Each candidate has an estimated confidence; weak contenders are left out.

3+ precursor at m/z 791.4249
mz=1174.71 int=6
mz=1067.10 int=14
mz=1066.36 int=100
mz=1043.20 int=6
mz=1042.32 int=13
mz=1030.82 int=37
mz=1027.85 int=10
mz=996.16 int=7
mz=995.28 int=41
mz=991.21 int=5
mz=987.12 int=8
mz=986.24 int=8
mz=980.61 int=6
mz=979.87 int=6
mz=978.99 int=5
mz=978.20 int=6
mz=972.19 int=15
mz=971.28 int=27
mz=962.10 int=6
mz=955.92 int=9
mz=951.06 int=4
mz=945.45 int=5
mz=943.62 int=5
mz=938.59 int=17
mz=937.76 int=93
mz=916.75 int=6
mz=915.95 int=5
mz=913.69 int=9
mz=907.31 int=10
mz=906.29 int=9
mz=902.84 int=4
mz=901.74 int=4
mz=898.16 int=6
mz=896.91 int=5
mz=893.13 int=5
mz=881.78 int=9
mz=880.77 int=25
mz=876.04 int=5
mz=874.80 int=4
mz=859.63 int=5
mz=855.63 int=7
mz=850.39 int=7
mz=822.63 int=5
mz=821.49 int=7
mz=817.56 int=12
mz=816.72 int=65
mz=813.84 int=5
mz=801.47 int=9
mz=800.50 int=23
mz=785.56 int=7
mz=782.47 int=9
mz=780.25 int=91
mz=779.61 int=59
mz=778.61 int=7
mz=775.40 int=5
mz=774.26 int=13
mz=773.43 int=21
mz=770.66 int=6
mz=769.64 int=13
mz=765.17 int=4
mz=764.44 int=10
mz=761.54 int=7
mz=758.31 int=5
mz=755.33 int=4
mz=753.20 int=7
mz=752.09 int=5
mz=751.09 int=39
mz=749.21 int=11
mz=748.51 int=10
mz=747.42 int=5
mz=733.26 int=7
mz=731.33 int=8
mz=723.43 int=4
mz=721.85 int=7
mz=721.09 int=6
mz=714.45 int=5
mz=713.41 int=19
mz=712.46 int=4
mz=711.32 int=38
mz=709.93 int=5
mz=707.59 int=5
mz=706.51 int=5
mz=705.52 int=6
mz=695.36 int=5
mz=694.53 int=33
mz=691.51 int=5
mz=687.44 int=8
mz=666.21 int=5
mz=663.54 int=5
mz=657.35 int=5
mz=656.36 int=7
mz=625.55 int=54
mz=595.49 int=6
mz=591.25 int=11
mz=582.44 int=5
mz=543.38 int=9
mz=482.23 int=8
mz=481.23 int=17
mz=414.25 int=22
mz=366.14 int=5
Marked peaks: 414.25 is y_4, 543.38 is y_5, 656.36 is y_6, 713.41 is y_7, 800.50 is y_8, 913.69 is y_9, 1174.71 is y_11, 694.53 is y_13(2+), 751.09 is y_14(2+), 816.72 is y_15(2+), 880.77 is y_16(2+), 937.76 is y_17(2+), 625.55 is y_17(3+), 995.28 is y_18(2+), 1030.82 is y_19(2+), 1066.36 is y_20(2+), 711.32 is y_20(3+), 782.47 is y_8-H2O, 481.23 is b_5-H2O, 723.43 is b_7-H2O, 971.28 is b_18-H2O(2+), 1042.32 is b_20-H2O(2+) or b_10, 714.45 is y_7 iso1, 801.47 is y_8 iso1
Putative peptide: QLAADNKMLGRFNLSGIEAAPR
Certainty: 0.99
Mods: none; Chemical formula: C102H170N32O31S; Calculated monoisotopic mass: 2371.2430 Da; Precursor mass error: +4.1 ppm; Backbone bonds with an ion: 15 of 21; From protein: Chaperone protein DnaK (dnaK, Q4AAR4); Taxon: Mesomycoplasma hyopneumoniae; Order not fixed by the main ion series: Q1-L2, G10-R11, F12-N13, A19-R22

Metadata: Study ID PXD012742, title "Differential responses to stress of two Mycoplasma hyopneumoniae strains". Species listed for the study: Mesomycoplasma hyopneumoniae J and Mesomycoplasma hyopneumoniae 7448. Protein extracts TCA-acetone precipitated, urea solubilised, reduced, alkylated, trypsin digested, HLB desalted; nanoLC on PepMap C18 with Orbitrap Elite data-dependent top-15 MS/MS, two technical replicates per biological replicate. Proteins were subjected to digestion with trypsin. Run on LTQ Orbitrap Elite, fragmented with CID. Fragment masses are of low resolution, good to about 0.5 m/z.